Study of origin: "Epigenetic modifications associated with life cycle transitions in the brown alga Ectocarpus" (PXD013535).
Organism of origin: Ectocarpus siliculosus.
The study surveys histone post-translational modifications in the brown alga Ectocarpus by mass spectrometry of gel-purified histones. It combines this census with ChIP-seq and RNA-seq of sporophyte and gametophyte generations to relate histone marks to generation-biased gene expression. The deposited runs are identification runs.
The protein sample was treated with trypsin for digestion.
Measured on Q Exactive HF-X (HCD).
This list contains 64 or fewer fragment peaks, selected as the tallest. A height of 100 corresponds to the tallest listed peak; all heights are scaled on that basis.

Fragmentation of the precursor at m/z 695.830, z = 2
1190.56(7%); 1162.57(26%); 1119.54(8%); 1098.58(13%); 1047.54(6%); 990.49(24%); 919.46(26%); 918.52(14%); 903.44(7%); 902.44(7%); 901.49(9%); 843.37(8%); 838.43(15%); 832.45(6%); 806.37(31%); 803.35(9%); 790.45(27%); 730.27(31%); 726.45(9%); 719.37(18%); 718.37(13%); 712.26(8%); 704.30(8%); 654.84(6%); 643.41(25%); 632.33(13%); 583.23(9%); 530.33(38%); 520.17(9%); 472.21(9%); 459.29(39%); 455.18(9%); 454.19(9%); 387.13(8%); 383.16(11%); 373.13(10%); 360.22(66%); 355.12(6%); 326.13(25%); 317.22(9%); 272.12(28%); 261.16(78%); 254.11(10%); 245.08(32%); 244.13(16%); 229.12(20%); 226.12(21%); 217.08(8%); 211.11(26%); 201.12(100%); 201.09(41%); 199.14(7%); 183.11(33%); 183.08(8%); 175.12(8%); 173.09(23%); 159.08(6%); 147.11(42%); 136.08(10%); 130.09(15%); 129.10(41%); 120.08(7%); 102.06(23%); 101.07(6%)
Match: EAAEALC(+71.04)DAEAVK (confidence 90%)
Modified residues: propionamide on C7 | Formula: C57H95N15O23S | Theoretical neutral mass: 1389.6446 Da | Explained intensity: 33% | Cleavages seen: 8 of 12 | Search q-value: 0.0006 | From protein: methylmalonate-semialdehyde dehydrogenase (CoA acylating) (Esi_0032_0021, D7FX05) | Position in protein: 223-235 | Species: Ectocarpus siliculosus | Residues the ladder does not order: E1-A2, D8-E10, A11-V12
Matched peaks:
1190.56(7%) = y11; 1162.57(26%) = ?; 1119.54(8%) = y10; 1098.58(13%) = ?; 1047.54(6%) = ?; 990.49(24%) = y9; 919.46(26%) = y8; 918.52(14%) = ?; 903.44(7%) = y8-NH3 M+1; 902.44(7%) = y8-NH3; 901.49(9%) = ?; 843.37(8%) = ?; 838.43(15%) = ?; 832.45(6%) = ?; 806.37(31%) = y7; 803.35(9%) = ?; 790.45(27%) = ?; 730.27(31%) = ?; 726.45(9%) = ?; 719.37(18%) = ?; 718.37(13%) = ?; 712.26(8%) = ?; 704.30(8%) = ?; 654.84(6%) = ?; 643.41(25%) = ?; 632.33(13%) = y6; 583.23(9%) = ?; 530.33(38%) = ?; 520.17(9%) = ?; 472.21(9%) = b5; 459.29(39%) = ?; 455.18(9%) = ?; 454.19(9%) = b5-H2O; 387.13(8%) = ?; 383.16(11%) = b4-H2O; 373.13(10%) = ?; 360.22(66%) = ?; 355.12(6%) = ?; 326.13(25%) = ?; 317.22(9%) = y3; 272.12(28%) = b3; 261.16(78%) = ?; 254.11(10%) = b3-H2O; 245.08(32%) = ?; 244.13(16%) = a3; 229.12(20%) = ?; 226.12(21%) = ?; 217.08(8%) = ?; 211.11(26%) = ?; 201.12(100%) = ?; 201.09(41%) = b2; 199.14(7%) = ?; 183.11(33%) = ?; 183.08(8%) = b2-H2O; 175.12(8%) = ?; 173.09(23%) = a2; 159.08(6%) = ?; 147.11(42%) = y1; 136.08(10%) = ?; 130.09(15%) = y1-NH3; 129.10(41%) = y1-H2O; 120.08(7%) = ?; 102.06(23%) = a1; 101.07(6%) = ?